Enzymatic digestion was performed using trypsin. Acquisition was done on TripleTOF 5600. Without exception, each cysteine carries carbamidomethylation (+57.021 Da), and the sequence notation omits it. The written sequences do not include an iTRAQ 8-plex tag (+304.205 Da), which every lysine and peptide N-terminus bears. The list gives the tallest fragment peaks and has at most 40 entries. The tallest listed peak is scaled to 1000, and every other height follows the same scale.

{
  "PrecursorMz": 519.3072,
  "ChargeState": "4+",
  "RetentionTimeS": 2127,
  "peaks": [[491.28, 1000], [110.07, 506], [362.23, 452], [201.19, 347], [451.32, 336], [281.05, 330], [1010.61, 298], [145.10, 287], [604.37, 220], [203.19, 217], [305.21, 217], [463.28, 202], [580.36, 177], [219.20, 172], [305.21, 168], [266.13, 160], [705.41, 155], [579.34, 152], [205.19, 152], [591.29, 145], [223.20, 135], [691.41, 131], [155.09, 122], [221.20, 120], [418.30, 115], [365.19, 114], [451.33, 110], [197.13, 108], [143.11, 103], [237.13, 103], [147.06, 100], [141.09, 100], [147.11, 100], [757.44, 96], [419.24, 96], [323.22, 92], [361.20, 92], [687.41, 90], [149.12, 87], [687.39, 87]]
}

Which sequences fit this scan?
GELTALVHQLQEK [confident, 99%]

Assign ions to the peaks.
* 110.07 = imm. H
* 237.13 = internal VH
* 305.21 = whole tag
* 362.23 = b1
* 365.19 = internal VHQ
* 451.32 = y1
* 463.28 = a2
* 491.28 = b2
* 580.36 = y2
* 604.37 = b3
* 687.39 = b4-H2O
* 691.41 = y3-NH3
* 705.41 = b4